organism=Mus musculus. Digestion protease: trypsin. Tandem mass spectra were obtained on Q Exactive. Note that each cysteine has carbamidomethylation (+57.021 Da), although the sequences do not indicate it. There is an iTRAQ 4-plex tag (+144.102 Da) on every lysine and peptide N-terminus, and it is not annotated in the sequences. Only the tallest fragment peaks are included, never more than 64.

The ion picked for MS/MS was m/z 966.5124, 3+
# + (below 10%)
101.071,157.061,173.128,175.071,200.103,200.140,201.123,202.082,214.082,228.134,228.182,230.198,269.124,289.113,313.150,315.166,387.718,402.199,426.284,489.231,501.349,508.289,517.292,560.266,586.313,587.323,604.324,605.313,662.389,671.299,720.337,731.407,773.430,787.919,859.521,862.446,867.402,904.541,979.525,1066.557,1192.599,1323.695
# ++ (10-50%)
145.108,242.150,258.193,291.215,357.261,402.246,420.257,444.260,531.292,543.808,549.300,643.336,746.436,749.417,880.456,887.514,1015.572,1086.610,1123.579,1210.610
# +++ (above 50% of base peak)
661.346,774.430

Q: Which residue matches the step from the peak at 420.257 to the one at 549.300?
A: Delta = 129.043; match: glutamate (E) (residue mass 129.043).

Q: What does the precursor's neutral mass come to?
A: Mass (neutral) 2896.515 Da, computed as (m/z − 1.00728) × 3.

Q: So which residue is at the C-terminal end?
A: Lysine (K)

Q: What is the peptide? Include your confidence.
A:
  IVCSGLLQASSSNLISGSVMSIEEK [high]

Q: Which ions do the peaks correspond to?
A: 101.071 (imm Q) | 145.108 (cleaved tag) | 157.061 (internal SS-H2O) | 173.128 (internal IS-CO) | 175.071 (internal SS) | 200.103 (internal QA) | 200.140 (internal NL-CO) | 201.123 (internal IS) | 202.082 (internal SN) | 228.134 (internal NL) | 230.198 (a(1)+) | 242.150 (internal LQ) | 258.193 (b(1)+) | 289.113 (internal SSN) | 291.215 (y(1)+) | 315.166 (internal SNL) | 357.261 (b(2)+) | 402.199 (internal SSNL) | 402.246 (y(2)-H2O+) | 420.257 (y(2)+) | 517.292 (b(3)+) | 531.292 (y(3)-H2O+) | 549.300 (y(3)+) | 586.313 (b(4)-H2O+) | 604.324 (b(4)+) | 643.336 (b(5)-H2O+) | 661.346 (b(5)+) | 662.389 (y(4)+) | 731.407 (y(5)-H2O+) | 746.436 (a(6)+) | 749.417 (y(5)+) | 774.430 (b(6)+) | 859.521 (a(7)+) | 862.446 (y(6)-H2O+) | 880.456 (y(6)+) | 887.514 (b(7)+) | 979.525 (y(7)+) | 1015.572 (b(8)+) | 1066.557 (y(8)+) | 1086.610 (b(9)+) | 1123.579 (y(9)+) | 1192.599 (y(10)-H2O+) | 1210.610 (y(10)+) | 1323.695 (y(11)+)

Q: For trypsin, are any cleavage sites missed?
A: It has none.